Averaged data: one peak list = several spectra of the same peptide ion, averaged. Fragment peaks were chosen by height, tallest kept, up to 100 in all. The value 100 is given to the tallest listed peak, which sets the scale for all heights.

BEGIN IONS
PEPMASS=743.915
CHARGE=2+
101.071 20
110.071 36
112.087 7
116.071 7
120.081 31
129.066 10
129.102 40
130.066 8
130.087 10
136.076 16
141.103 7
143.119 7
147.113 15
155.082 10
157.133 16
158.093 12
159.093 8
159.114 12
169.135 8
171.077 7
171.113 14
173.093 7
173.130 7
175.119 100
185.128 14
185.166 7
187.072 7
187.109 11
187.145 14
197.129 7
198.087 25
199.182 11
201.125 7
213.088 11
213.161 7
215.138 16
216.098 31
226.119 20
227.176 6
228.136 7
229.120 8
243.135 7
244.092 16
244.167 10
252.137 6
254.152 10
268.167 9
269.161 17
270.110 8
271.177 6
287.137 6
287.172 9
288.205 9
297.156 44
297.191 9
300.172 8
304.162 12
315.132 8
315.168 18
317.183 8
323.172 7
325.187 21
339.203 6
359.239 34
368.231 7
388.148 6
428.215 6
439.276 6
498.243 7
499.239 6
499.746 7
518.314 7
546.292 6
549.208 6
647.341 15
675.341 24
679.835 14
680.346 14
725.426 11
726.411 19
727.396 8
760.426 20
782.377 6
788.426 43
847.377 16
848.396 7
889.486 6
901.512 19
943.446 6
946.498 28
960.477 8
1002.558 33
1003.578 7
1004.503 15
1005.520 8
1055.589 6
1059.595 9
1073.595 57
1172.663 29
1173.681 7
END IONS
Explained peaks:
y1 +R	175.119
y2 +L	288.205
y3 +A	359.239
y6 +SND	675.341
y7 +L	788.426
y8 +I	901.512
y9 +T	1002.558
y10 +A	1073.595
y11 +V	1172.663
b2 +GA	129.066
b3 +S	216.098
b4 +V	315.168
y1-NH3	158.093
y2-NH3	271.177
y10-H2O	1055.589
b3-H2O	198.087
b4-H2O	297.156
a2	101.071
a4	287.172
int SNDA	388.148
immonium R-NH3	112.087
y9 isotope	1003.578
y11 isotope	1173.681
Call: GASVVATILSNDALR (prob. 99%)
Modified residues: none; Theoretical neutral mass: 1485.8151 Da; Matched intensity: 39%; Bonds covered: 11 of 14; Source protein: Aspartate aminotransferase (aspC, P00509); Protein positions: 290-304; Order not fixed by the main ion series: G1-A2, S10-D12

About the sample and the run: Sample organism: Escherichia coli. MS2 fragmentation method: HCD.